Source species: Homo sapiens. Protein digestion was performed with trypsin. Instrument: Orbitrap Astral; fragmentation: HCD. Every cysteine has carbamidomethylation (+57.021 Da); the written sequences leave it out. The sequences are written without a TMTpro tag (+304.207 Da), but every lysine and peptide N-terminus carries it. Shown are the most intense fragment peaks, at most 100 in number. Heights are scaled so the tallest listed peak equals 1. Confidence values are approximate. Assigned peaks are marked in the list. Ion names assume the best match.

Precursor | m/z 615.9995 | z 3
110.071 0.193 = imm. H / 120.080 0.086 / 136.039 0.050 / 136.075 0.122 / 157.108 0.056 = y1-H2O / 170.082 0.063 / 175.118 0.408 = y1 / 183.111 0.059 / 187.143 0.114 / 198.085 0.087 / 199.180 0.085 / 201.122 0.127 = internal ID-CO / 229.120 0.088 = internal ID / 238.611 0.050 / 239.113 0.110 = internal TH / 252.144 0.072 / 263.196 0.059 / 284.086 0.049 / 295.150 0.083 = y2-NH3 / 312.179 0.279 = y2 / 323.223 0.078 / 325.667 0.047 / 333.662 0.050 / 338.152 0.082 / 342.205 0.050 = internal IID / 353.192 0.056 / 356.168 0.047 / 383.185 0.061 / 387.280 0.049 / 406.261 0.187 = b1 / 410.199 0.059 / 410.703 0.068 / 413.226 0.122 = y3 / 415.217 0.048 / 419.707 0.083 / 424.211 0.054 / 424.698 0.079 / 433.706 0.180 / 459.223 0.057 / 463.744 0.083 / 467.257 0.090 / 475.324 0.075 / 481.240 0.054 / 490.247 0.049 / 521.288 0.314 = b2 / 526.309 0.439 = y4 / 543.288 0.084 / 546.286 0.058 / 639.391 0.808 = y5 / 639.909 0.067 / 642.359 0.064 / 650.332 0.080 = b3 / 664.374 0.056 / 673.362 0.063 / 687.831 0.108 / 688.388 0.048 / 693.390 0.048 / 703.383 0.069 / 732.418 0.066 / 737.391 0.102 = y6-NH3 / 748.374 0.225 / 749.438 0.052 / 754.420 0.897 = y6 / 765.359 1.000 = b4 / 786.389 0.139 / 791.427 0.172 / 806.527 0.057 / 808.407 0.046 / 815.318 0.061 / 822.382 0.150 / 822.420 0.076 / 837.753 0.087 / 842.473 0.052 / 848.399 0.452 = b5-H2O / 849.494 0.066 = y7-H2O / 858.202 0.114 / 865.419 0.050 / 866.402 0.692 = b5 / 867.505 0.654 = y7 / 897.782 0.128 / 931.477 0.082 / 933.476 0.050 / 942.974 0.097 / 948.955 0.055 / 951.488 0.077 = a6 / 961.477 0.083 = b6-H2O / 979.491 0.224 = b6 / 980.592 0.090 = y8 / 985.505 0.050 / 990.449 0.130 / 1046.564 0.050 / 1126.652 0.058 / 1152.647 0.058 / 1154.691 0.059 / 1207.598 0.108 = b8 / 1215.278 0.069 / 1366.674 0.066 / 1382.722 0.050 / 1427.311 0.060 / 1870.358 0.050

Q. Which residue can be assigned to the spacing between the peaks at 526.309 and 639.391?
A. Gap: 113.082 | Match: leucine or isoleucine (L/I) | Residue mass: 113.084

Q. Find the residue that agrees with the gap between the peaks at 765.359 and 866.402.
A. Observed difference: 101.043. Matching residue: threonine (T). Residue mass: 101.048.

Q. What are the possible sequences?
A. {"TDEDTIIDIITHR": 0.99}

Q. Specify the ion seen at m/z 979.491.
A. mz=979.491; ion=b6; description=the first 6 residues (TDEDTI), charge 1+

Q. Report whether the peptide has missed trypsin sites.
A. No, none.

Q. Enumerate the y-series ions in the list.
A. y1, y2, y3, y4, y5, y6, y7 and y8.

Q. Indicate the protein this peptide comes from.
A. Annexin A6 (ANXA6, P08133), residues 381 to 393.